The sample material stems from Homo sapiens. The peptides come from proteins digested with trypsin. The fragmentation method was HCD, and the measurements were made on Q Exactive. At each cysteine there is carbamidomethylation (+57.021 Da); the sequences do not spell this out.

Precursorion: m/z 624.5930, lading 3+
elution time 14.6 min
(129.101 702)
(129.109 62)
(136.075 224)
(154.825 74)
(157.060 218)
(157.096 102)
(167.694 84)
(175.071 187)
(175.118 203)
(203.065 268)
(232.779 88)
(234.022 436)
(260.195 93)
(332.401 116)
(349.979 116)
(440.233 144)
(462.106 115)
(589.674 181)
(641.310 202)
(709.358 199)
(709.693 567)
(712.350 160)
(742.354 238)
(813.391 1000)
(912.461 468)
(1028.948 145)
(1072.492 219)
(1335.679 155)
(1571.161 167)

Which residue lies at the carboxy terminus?
Arginine (R)

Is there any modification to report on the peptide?
Yes, it bears oxidation on M7.

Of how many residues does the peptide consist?
17 residues in total.

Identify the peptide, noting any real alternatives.
- SDEGTYM[Oxidation]CVATNSAGHR [99%]

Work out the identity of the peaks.
- y1, 175.118
- y4, 440.233
- y6, 641.310
- y7, 742.354
- y8, 813.391
- y9, 912.461
- y10, 1072.492
- b2, 203.065
- a2, 175.071
- Imm-Y, 136.075

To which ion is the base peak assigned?
The peak at m/z 813.391 is assigned to y8, which represents the last 8 residues (ATNSAGHR), charge 1+.